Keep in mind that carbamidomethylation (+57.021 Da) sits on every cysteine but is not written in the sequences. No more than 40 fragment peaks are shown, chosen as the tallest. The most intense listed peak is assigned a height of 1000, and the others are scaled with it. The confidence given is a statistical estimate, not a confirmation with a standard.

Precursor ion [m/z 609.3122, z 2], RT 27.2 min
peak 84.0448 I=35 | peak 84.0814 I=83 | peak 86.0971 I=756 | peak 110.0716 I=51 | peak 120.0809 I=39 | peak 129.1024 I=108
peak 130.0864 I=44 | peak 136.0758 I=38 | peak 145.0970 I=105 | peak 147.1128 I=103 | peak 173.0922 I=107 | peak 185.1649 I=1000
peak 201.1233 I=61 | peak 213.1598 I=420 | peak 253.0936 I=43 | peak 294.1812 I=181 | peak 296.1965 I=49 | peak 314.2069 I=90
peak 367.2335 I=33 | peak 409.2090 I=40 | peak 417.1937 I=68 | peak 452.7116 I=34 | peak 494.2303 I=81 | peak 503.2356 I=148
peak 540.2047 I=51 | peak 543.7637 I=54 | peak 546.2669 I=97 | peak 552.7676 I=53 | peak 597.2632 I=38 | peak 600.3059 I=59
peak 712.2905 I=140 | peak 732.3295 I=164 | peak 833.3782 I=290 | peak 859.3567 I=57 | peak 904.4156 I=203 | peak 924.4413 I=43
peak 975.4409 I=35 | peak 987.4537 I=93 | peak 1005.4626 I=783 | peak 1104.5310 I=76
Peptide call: IVTATGEHDFK
Match confidence: 0.99
Modified residues: none | Monoisotopic mass: 1216.6088 Da | Precursor mass error: +0.9 ppm | Share of listed intensity explained: 94% | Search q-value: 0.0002 | From protein: DUF192 domain-containing protein (F7D13_00815, A0ABX6EMD3) | Observed mass: 1216.610 Da
Identified fragments: 147.1128 is y1, 294.1812 is y2, 409.2090 is y3, 546.2669 is y4, 732.3295 is y6, 833.3782 is y7, 417.1937 is y7^2+, 904.4156 is y8, 452.7116 is y8^2+, 1005.4626 is y9, 503.2356 is y9^2+, 1104.5310 is y10, 552.7676 is y10^2+, 213.1598 is b2, 314.2069 is b3, 924.4413 is b9, 129.1024 is y1-18, 130.0864 is y1-17, 987.4537 is y9-18, 494.2303 is y9-18^2+, 543.7637 is y10-18^2+, 296.1965 is b3-18, 367.2335 is b4-18, 185.1649 is a2, 600.3059 is parent-18^2+, 145.0970 is internal-TA-28, 173.0922 is internal-TA, 201.1233 is internal-VT, 253.0936 is internal-HD, 84.0448 is imm(E-18), 84.0814 is imm(K-17), 86.0971 is imm(L/I), 110.0716 is imm(H), 120.0809 is imm(F)

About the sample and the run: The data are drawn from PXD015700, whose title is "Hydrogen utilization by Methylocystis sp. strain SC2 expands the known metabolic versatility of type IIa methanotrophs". Sample source (organism): Methylocystis hydrogenophila. Sample conditions: strain: SC2; material: cells. Proteins were proteolysed with trypsin. For these measurements the instrument was Q Exactive.